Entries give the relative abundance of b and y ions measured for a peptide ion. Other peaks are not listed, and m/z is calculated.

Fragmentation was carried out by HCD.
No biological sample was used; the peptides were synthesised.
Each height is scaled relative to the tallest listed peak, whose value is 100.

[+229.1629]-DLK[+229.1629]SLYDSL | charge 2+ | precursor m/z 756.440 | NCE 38
132.102 1 y1
219.134 3 y2
345.197 17 b1
451.789 15 b4++
458.281 5 b2
508.331 21 b5++
589.863 17 b6++
647.376 100 b7++
690.892 11 b8++
815.539 2 b3
902.571 1 b4
1015.655 1 b5
1054.598 2 y7
1167.682 4 y8

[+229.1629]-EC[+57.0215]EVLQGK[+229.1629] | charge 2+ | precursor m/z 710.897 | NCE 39
359.213 49 b1
376.276 34 y1
433.297 75 y2
519.243 32 b2
561.356 51 y3
648.286 100 b3
674.440 55 y4
747.354 73 b4
773.508 23 y5
860.439 46 b5
902.551 6 y6
988.497 24 b6
1062.582 14 y7

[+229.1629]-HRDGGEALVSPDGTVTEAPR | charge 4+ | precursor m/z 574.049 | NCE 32
175.119 12 y1
272.172 6 y2
287.153 2 y5++
343.209 17 y3
441.225 2 b6++
472.251 17 y4
476.744 12 b7++
521.762 6 y10++
533.286 40 b8++
565.278 6 y11++
573.299 100 y5
582.820 46 b9++
626.336 62 b10++
638.357 2 b3
672.367 21 y6
732.376 25 b12++
760.886 15 b13++
773.415 4 y7
811.410 17 b14++
830.437 8 y8
860.944 2 b15++
945.464 6 y9
952.480 2 b7
1042.516 4 y10
1065.564 4 b8
1164.632 4 b9
1251.664 4 b10

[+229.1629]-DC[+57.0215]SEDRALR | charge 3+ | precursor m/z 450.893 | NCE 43
175.119 100 y1
258.174 42 y4++
288.203 12 y2
315.688 23 y5++
345.197 36 b1
359.240 27 y3
496.719 17 b6++
503.740 29 y8++
505.228 25 b2
592.260 19 b3
721.302 8 b4

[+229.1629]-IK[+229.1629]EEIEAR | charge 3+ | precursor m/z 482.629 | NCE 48
175.119 100 y1
246.156 53 y2
343.254 22 b1
350.760 10 b2++
375.199 6 y3
415.281 24 b3++
479.802 42 b4++
488.283 14 y4
536.344 4 b5++
552.317 2 y7++
600.866 2 b6++
617.325 11 y5
746.368 6 y6

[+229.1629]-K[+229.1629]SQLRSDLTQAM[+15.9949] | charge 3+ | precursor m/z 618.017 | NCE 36
166.053 100 y1
237.090 55 y2
294.218 5 b1++
337.734 2 b2++
365.149 2 y3
401.763 6 b3++
458.305 4 b4++
466.197 1 y4
536.356 6 b5++
579.872 1 b6++
637.385 55 b7++
693.927 14 b8++
744.451 35 b9++
808.480 47 b10++
843.999 9 b11++

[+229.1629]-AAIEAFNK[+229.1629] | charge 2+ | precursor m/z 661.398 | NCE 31
301.207 77 b1
372.244 100 b2
376.276 42 y1
485.328 86 b3
490.319 43 y2
614.371 93 b4
637.387 60 y3
685.408 61 b5
708.424 86 y4
832.477 31 b6
837.467 85 y5
946.520 19 b7
950.551 46 y6
1021.588 58 y7

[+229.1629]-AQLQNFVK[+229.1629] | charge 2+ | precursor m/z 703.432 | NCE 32
301.207 64 b1
376.276 100 y1
429.266 84 b2
475.344 39 y2
542.350 44 b3
622.413 27 y3
670.409 41 b4
736.456 37 y4
784.451 29 b5
864.514 25 y5
931.520 26 b6
977.598 20 y6
1030.588 22 b7
1105.657 15 y7

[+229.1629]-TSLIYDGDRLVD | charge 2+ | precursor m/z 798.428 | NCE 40
134.045 1 y1
233.113 5 y2
331.218 29 b1
418.250 48 b2
502.298 52 y4
531.334 69 b3
617.325 4 y5
625.833 41 b9++
644.418 62 b4
674.347 100 y6
682.375 6 b10++
731.909 4 b11++
789.374 7 y7
807.481 16 b5
922.508 36 b6
952.437 10 y8
979.530 4 b7
1065.521 8 y9
1094.557 13 b8
1178.605 5 y10
1265.637 9 y11

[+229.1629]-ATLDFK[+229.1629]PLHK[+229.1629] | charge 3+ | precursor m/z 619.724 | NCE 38
257.171 7 y2++
301.207 37 b1
362.239 7 y4++
376.276 93 y1
402.255 15 b2
513.335 49 y2
515.339 11 b3
540.868 7 y5++
567.850 62 b6++
614.403 100 y6++
616.376 8 b7++
626.419 8 y3
630.366 84 b4
671.916 6 y7++
672.918 19 b8++
723.471 72 y4
728.458 8 y8++
741.448 15 b9++
777.434 7 b5
778.982 11 y9++
1134.692 3 b6
1342.825 3 y7

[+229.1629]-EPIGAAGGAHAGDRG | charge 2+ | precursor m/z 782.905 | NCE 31
232.140 23 y2
359.213 100 b1
456.266 4 b2
475.226 4 y5
498.734 4 y12++
545.796 4 b10++
569.350 11 b3
581.314 6 b11++
603.802 24 y14++
626.371 4 b4
667.339 3 b13++
745.389 10 b14++
768.445 5 b6
797.365 10 y9
868.402 7 y10
939.439 6 y11
953.525 5 b9
996.461 16 y12
1090.584 4 b10
1206.597 80 y14
1333.670 9 b13